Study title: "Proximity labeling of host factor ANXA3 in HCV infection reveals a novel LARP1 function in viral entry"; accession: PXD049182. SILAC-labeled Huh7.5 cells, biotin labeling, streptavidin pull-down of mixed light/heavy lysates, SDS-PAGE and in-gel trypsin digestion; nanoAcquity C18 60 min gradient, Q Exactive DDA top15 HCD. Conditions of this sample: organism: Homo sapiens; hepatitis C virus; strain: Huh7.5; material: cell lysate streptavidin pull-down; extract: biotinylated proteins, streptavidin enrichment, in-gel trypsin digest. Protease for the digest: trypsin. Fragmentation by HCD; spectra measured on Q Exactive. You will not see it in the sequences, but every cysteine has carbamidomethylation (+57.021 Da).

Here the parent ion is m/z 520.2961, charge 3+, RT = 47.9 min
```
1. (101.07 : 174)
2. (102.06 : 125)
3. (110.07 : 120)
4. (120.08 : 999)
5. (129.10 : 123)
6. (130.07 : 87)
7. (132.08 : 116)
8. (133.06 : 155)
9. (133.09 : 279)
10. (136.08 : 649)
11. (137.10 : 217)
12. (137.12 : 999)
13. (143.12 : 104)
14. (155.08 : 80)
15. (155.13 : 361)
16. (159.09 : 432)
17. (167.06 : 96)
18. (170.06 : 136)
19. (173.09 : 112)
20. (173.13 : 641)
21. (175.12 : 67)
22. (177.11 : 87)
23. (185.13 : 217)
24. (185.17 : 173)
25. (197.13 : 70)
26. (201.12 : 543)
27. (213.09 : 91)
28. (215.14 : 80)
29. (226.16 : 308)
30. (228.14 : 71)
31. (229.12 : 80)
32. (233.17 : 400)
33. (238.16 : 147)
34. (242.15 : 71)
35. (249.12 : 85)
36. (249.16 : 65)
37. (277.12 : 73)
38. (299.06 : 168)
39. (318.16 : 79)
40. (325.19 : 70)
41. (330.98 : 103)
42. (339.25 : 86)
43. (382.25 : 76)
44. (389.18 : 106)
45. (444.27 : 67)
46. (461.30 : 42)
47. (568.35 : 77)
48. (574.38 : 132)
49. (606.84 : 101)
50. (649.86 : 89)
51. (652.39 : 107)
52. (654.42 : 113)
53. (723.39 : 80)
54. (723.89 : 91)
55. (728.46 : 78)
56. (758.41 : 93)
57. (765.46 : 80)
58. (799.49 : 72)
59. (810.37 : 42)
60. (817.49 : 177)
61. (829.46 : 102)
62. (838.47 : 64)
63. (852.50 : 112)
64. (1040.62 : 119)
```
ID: LFEDTK(+8)YTTLIAK(+8) (prob. 0.85)
Mods: a heavy SILAC label on K6 and a heavy SILAC label on K13
Chemical formula: C60[13C]12H115N11[15N]4O22
Calculated mass: 1557.8625 Da
Mass error: +2.5 ppm
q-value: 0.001
Protein match: Testin (TES, Q9UGI8)
Neutral mass: 1557.866 Da
Peak labels: 155.13: y1; 226.16: y2; 339.25: y3; 654.42: y6; 817.49: y7; 649.86: y11 2+; 723.39: y12 2+; 137.12: y1-H2O; 799.49: y7-H2O; 233.17: a2; 102.06: imm. E; 120.08: imm. F; 136.08: imm. Y; 723.89: y12 2+ M+1